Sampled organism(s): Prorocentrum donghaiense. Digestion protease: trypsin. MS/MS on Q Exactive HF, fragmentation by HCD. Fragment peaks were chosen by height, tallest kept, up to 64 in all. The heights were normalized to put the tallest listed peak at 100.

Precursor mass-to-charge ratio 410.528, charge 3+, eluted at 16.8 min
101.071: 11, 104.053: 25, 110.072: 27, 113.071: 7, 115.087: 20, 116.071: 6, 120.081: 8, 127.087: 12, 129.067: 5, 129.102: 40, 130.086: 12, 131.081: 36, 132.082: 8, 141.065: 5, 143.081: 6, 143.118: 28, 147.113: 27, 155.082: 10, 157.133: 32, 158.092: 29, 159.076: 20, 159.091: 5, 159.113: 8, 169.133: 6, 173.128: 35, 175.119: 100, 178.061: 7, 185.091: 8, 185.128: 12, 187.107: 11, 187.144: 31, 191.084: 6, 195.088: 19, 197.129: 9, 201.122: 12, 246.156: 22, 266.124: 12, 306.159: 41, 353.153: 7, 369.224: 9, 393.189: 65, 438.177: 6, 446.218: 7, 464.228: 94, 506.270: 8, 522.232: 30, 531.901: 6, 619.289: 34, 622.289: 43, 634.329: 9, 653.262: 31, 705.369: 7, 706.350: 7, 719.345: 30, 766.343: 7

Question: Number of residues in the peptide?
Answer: Residue count: 13.

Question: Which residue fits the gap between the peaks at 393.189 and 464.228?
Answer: Here the gap is 71.039, a match for alanine (A) with its residue mass of 71.037.

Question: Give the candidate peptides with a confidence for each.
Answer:
#1 SAGHAGDGLASMR, probability 99%

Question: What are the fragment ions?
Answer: 101.071: int(AG-CO); 104.053: imm M; 110.072: imm H; 129.067: int(AG); 131.081: a2; 141.065: b2-H2O; 157.133: int(LA-CO); 158.092: y1-NH3; 159.076: b2; 175.119: y1; 185.128: int(LA); 195.088: int(GH); 266.124: int(AGH); 306.159: y2; 353.153: b4; 393.189: y3; 446.218: y4-H2O; 464.228: y4; 634.329: y6; 653.262: b8; 766.343: b9

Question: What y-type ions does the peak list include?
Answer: y1, y2, y3, y4 and y6.